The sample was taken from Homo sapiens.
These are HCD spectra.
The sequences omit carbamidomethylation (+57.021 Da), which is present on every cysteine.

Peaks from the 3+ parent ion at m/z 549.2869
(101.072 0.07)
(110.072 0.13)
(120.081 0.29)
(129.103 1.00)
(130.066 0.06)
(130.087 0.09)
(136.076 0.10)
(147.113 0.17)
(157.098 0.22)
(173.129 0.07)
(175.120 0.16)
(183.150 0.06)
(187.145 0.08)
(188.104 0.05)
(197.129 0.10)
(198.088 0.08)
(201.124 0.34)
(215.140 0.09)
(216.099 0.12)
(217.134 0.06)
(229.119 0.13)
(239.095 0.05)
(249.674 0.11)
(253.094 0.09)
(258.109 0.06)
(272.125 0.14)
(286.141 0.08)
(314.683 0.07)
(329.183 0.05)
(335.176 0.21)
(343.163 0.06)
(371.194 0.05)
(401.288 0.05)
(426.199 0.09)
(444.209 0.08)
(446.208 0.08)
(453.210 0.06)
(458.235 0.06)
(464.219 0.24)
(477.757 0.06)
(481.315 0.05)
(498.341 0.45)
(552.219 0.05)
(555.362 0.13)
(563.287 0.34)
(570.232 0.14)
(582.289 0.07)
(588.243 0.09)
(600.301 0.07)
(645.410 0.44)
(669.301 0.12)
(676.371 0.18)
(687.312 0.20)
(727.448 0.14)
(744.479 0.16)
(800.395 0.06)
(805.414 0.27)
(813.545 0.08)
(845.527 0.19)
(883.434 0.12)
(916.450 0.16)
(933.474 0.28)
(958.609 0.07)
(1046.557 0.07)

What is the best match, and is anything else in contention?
{"GVDINTLQEIVEGMK": "near certain"}

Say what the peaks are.
101.072 Imm-Q | 129.103 a2 | 130.087 y1-NH3 | 147.113 y1 | 157.098 b2 | 187.145 internal-TL-CO | 188.104 internal-NT-CO | 197.129 internal-TL-H2O | 198.088 internal-NT-H2O | 201.124 internal-DI-CO | 215.140 internal-TL | 216.099 internal-NT | 229.119 internal-DI | 258.109 internal-QE | 272.125 b3 | 286.141 internal-VEG | 329.183 internal-INT | 335.176 y3 | 343.163 internal-DIN | 371.194 internal-LQE | 444.209 internal-DINT | 446.208 y4-H2O | 458.235 y8-H2O(2+) | 464.219 y4 | 563.287 y5 | 582.289 b6-H2O | 600.301 b6 | 676.371 y6 | 805.414 y7 | 916.450 y8-NH3 | 933.474 y8 | 1046.557 y9

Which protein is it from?
Nicotinamide phosphoribosyltransferase (NAMPT, P43490), residues 355 to 369.